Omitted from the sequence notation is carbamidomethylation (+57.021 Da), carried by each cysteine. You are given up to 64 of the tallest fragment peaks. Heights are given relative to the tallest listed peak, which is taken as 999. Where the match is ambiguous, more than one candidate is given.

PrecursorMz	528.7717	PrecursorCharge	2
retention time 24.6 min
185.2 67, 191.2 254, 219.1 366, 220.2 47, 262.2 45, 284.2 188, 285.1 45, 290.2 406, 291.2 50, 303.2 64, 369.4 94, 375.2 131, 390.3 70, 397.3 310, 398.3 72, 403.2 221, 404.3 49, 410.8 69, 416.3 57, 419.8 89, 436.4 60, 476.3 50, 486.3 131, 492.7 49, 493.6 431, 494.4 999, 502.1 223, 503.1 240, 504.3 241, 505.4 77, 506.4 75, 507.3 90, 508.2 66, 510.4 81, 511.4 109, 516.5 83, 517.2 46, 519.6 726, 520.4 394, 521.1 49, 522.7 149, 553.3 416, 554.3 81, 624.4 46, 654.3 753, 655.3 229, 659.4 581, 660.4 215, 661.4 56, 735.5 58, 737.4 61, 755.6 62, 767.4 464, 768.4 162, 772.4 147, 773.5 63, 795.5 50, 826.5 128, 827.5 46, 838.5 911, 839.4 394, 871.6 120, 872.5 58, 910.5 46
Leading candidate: AFALTYQDK
Estimated confidence: 0.99
Mods: none
Formula: C49H73N11O15
Calculated mass: 1055.5288 Da
Matched intensity: 55%
Measured neutral mass: 1055.529 Da
Assignments: 838.5 y7, 654.3 y5, 519.6 p-H2O 2+, 767.4 y6, 493.6 y8 2+, 553.3 y4, 290.2 b3, 839.4 y7 isotope, 219.1 b2, 191.2 a2, 504.3 b5, 655.3 y5 isotope, 403.2 b4, 768.4 y6 isotope, 375.2 a4 or y6-H2O 2+, 486.3 b5-H2O, 419.8 y7 2+, 554.3 y4 isotope, 505.4 b5 isotope, 390.3 y3, 476.3 a5, 795.5 b7, 404.3 b4 isotope, 910.5 b8

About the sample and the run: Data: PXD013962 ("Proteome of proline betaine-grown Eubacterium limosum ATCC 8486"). This one is from Eubacterium limosum. Sample conditions: strain: ATCC 8486; material: cells; medium: defined medium with 50 mM proline betaine; treatment: growth substrate proline betaine. The protease used was trypsin. The peptides were measured on Orbitrap Fusion. The fragment scans are low resolution (about ±0.5 m/z).